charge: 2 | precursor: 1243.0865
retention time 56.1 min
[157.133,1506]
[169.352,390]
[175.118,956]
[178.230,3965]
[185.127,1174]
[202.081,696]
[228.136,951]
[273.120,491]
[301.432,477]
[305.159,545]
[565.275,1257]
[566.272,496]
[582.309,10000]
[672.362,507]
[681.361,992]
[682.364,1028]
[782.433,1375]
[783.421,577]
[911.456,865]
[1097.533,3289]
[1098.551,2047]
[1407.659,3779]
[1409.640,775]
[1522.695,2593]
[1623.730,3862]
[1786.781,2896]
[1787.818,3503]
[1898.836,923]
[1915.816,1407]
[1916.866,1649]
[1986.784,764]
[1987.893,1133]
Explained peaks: 175.118 (y1); 582.309 (y4); 681.361 (y5); 782.433 (y6); 911.456 (y7); 1097.533 (y9); 1407.659 (y11); 1522.695 (y12); 1623.730 (y13); 1786.781 (y14); 1915.816 (y15); 185.127 (b2); 305.159 (y2-NH3); 565.275 (y4-NH3); 1898.836 (y15-NH3); 157.133 (a2); 202.081 (NS internal); 273.120 (NSA internal)
Proposed sequence: AILNSAEYTDYFGEETVPYFR (prob. 0.99)
Mods: none
Molecular formula: C115H161N25O37
Error: +4.0 ppm
Intensity explained: 68%
Bonds covered: 12 of 20
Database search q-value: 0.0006
Protein match: Phycobiliprotein ApcE (apcE, M9PS01)
Protein positions: 376-396
Measured neutral mass: 2484.158 Da
Termini: one end was not made by the enzyme
Order not fixed by the main ion series: A1-I2, L3-A6, Y11-F12, G13-E14, P18-F20

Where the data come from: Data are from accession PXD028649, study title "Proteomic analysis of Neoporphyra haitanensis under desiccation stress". The sample originates from Pyropia haitanensis. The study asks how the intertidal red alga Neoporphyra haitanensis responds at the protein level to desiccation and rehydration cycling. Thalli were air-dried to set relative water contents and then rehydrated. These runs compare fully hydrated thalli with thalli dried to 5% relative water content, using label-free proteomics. Sample conditions: material: thalli; treatment: hydrated (control). The proteins had been digested by trypsin. Fragment spectra were generated by HCD and measured on Orbitrap Fusion Lumos.